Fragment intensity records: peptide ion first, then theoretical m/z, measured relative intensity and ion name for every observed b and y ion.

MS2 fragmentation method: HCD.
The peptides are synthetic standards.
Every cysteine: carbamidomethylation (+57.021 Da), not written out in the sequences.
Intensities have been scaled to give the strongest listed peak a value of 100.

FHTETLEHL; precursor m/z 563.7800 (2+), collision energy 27
132.102 1 y1
269.161 27 y2
285.135 100 b2
386.182 10 b3
398.203 6 y3
490.246 51 y8²⁺
498.233 28 b8²⁺
511.287 3 y4
515.225 2 b4
612.335 9 y5
616.273 2 b5
729.357 6 b6
741.378 12 y6
842.425 99 y7
858.399 24 b7
995.458 2 b8

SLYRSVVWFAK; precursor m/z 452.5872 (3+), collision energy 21
147.113 1 y1
183.113 1 y3²⁺
201.123 10 b2
218.150 2 y2
260.648 1 b4²⁺
276.152 2 y4²⁺
304.164 1 b5²⁺
325.687 3 y5²⁺
353.698 3 b6²⁺
365.218 4 y3
403.232 1 b7²⁺
496.272 1 b8²⁺
496.787 2 y8²⁺
520.288 1 b4
551.298 14 y4
569.806 1 b9²⁺
578.319 100 y9²⁺
607.320 2 b5
634.861 7 y10²⁺
650.366 11 y5
706.388 9 b6
749.434 1 y6
805.457 3 b7
836.466 1 y7
991.536 1 b8

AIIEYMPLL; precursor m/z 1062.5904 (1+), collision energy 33
132.102 3 y1
185.128 59 b2
245.186 27 y2
298.213 63 b3
342.239 82 y3
427.255 100 b4
473.279 26 y4
590.318 18 b5
721.359 6 b6
931.496 12 b8

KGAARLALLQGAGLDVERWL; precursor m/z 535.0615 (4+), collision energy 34
132.102 14 y1
186.124 1 b2
257.161 1 b3
298.868 1 b9³⁺
302.166 2 y4²⁺
318.181 6 y2
328.198 1 b4
334.714 3 b7²⁺
341.554 11 b10³⁺
351.700 13 y5²⁺
360.561 15 b11³⁺
384.240 3 b12³⁺
391.256 24 b8²⁺
403.247 2 b13³⁺
409.214 2 y6²⁺
447.798 39 b9²⁺
465.756 2 y7²⁺
474.282 26 y3
484.299 6 b5
511.827 33 b10²⁺
540.338 100 b11²⁺
575.856 38 b12²⁺
597.383 2 b6
603.325 83 y4
604.367 99 b13²⁺
607.355 7 b18³⁺
660.909 6 b14²⁺
668.420 3 b7
702.393 43 y5
718.423 28 b15²⁺
767.957 1 b16²⁺
781.504 6 b8
817.420 74 y6
894.588 8 b9
930.504 3 y7
987.526 11 y8
1022.647 4 b10
1058.563 1 y9
1079.668 3 b11
1115.584 1 y10

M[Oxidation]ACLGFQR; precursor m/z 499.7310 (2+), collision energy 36
175.119 30 y1
219.080 21 b2
303.178 13 y2
379.110 21 b3
390.695 7 y6²⁺
450.246 19 y3
507.267 100 y4
620.352 73 y5
780.382 80 y6
851.419 32 y7

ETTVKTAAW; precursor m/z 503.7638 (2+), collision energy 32
205.097 100 y1
231.098 8 b2
276.134 25 y2
332.145 4 b3
576.314 42 y5
675.382 16 y6
731.393 4 b7
776.430 22 y7
802.430 10 b8

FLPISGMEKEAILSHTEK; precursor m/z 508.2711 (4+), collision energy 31
147.113 13 y1
257.635 2 y4²⁺
261.160 35 b2
276.155 5 y2
301.151 5 y5²⁺
357.693 6 y6²⁺
377.203 15 y3
385.884 1 y10³⁺
414.235 4 y7²⁺
449.753 3 y8²⁺
514.262 15 y4
520.596 16 y14³⁺
558.291 5 y15³⁺
578.322 7 y10²⁺
585.643 2 b16³⁺
590.642 28 y16³⁺
601.294 37 y5
628.336 1 y17³⁺
642.843 7 y11²⁺
708.364 6 y12²⁺
714.378 47 y6
715.392 12 b13²⁺
736.874 13 y13²⁺
780.390 100 y14²⁺
827.462 16 y7
836.932 25 y15²⁺
898.499 18 y8
1027.542 14 y9
1155.637 4 y10

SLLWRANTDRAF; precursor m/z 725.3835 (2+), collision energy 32
166.086 45 y1
201.123 56 b2
237.123 16 y2
314.207 25 b3
393.224 99 y3
500.287 8 b4
508.251 7 y4
529.275 5 b9²⁺
568.783 8 y9²⁺
607.325 77 b10²⁺
609.299 6 y5
625.325 14 y10²⁺
642.844 21 b11²⁺
656.388 19 b5
723.342 22 y6
794.379 61 y7
841.468 13 b7
942.516 10 b8
1057.542 100 b9

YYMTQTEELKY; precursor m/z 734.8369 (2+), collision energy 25
182.081 5 y1
310.176 24 y2
327.134 73 b2
423.260 9 y3
455.729 1 y7²⁺
458.174 9 b3
552.303 6 y4
559.222 5 b4
571.774 6 y9²⁺
644.300 5 b10²⁺
653.305 4 y10²⁺
681.345 8 y5
687.281 4 b5
782.393 20 y6
788.328 3 b6
910.452 19 y7
917.371 2 b7
1011.499 62 y8
1046.414 5 b8
1142.540 100 y9
1159.498 5 b9
1305.603 15 y10

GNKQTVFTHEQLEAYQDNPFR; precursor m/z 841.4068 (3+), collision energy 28
175.119 58 y1
419.240 40 y3
428.225 43 b4
533.283 76 y4
648.310 51 y5
756.876 63 b13²⁺
776.369 61 y6
823.882 43 y13²⁺
874.405 44 y14²⁺
939.432 73 y7
947.940 55 y15²⁺
997.474 60 y16²⁺
1010.469 100 y8
1047.998 92 y17²⁺
1112.027 62 y18²⁺
1139.512 99 y9
1252.596 60 y10
1380.654 51 y11

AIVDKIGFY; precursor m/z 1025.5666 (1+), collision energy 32
182.081 2 y1
185.128 64 b2
284.197 25 b3
329.150 4 y2
386.171 2 y3
399.224 40 b4
527.319 34 b5
627.350 22 y5
640.403 100 b6
697.424 37 b7
742.377 14 y6
841.445 7 y7
844.493 19 b8

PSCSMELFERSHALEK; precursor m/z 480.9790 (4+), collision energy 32
147.113 30 y1
185.092 10 b2
276.155 18 y2
280.828 1 y7³⁺
345.123 11 b3
372.865 9 y9³⁺
389.239 15 y3
410.559 11 y10³⁺
420.738 6 y7²⁺
432.155 49 b4
460.277 16 y4
485.259 27 y8²⁺
487.880 3 b12³⁺
511.559 1 b13³⁺
558.793 100 y9²⁺
563.195 16 b5
579.608 5 y14³⁺
597.336 4 y5
608.619 2 y15³⁺
615.336 60 y10²⁺
662.787 2 b11²⁺
679.857 45 y11²⁺
684.367 3 y6
692.238 26 b6
731.316 2 b12²⁺
745.377 13 y12²⁺
766.835 1 b13²⁺
788.893 27 y13²⁺
805.322 2 b7
840.469 3 y7
868.908 1 y14²⁺
969.511 2 y8
1116.580 3 y9

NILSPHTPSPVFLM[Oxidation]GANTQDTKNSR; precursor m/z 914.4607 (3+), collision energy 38
175.119 25 y1
228.134 88 b2
262.151 13 y2
341.218 26 b3
376.194 25 y3
428.250 11 b4
475.239 8 y8²⁺
504.289 19 y4
522.777 5 b10²⁺
532.260 9 y9²⁺
572.311 5 b11²⁺
596.289 9 y11²⁺
605.337 100 y5
662.362 10 b6
669.807 4 y12²⁺
720.363 42 y6
726.349 4 y13²⁺
763.410 35 b7
848.422 31 y7
849.417 11 y15²⁺
947.495 26 b9
949.470 41 y8
1063.513 50 y9
1134.550 19 y10
1143.616 33 b11
1191.571 79 y11
1290.684 22 b12
1338.607 11 y12
1403.768 5 b13
1451.691 6 y13

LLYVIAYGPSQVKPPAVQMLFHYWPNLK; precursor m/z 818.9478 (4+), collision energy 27
147.113 11 y1
227.175 100 b2
236.150 6 y4²⁺
260.197 5 y2
390.239 84 b3
471.293 25 y4
479.251 4 y7²⁺
489.307 55 b4
552.785 2 y8²⁺
602.391 12 b5
609.327 3 y9²⁺
614.324 3 y15³⁺
657.372 14 y5
673.428 16 b6
674.847 5 y10²⁺
788.411 5 y12²⁺
794.093 21 y20³⁺
813.100 77 y21³⁺
820.435 40 y6
836.492 6 b7
867.454 65 y22³⁺
872.456 5 y14²⁺
891.133 92 y23³⁺
920.982 24 y15²⁺
928.828 88 y24³⁺
957.494 12 y7
961.851 26 y25³⁺
985.029 9 y16²⁺
1016.205 38 y26³⁺
1034.564 5 y17²⁺
1104.562 9 y8
1190.635 6 y20²⁺
1219.146 11 y21²⁺
1300.678 5 y22²⁺